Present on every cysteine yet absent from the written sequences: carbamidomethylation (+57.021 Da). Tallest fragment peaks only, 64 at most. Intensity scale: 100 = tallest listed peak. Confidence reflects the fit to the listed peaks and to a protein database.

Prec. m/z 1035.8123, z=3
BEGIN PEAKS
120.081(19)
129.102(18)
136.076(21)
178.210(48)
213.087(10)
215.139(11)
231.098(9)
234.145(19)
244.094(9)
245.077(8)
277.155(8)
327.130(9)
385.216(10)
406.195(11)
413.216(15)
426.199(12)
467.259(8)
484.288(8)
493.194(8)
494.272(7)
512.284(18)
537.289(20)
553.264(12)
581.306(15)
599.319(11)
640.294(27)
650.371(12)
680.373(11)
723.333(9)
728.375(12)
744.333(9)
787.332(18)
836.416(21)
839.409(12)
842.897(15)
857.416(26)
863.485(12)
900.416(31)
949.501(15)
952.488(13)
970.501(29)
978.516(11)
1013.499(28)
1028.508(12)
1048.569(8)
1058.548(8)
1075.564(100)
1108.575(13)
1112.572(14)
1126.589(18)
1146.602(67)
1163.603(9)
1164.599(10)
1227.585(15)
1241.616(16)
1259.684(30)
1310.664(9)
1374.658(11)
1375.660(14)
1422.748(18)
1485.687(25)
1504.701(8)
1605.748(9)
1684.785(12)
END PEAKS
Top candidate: unidentified
Neutral mass: 3104.415 Da

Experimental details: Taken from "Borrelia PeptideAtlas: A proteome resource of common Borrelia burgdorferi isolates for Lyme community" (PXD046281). Source organism: Borreliella burgdorferi. Sample conditions: run type: fraction series; strain: B31-5A4; extract: total proteome, high pH reversed-phase fractionation; fraction: fraction 14.